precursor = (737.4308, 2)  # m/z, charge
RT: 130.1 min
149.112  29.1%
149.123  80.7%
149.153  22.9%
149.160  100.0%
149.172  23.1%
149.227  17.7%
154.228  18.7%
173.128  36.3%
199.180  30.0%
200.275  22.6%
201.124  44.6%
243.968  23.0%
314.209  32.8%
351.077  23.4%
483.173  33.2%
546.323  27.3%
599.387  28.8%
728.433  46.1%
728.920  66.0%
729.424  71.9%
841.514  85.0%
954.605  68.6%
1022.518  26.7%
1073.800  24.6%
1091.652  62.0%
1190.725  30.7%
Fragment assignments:
y5: 599.387
y6 +E: 728.433
y7 +L: 841.514
y8 +L: 954.605
y9 +H: 1091.652
y9++: 546.323
y10 +V: 1190.725
precursor-NH3++: 728.920
precursor-NH3++ isotope: 729.424
Best candidate: WPVHLLETLLPR
Probability correct: 99%
PTMs: none
Error: -2.3 ppm
Intensity explained: 45%
Backbone bonds with an ion: 6 of 11
Measured neutral mass: 1472.847 Da

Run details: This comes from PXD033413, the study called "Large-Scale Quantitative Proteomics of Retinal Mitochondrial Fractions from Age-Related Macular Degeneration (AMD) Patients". organism=Homo sapiens. Protein cleavage by trypsin. Note that the instrument was Orbitrap Fusion Lumos.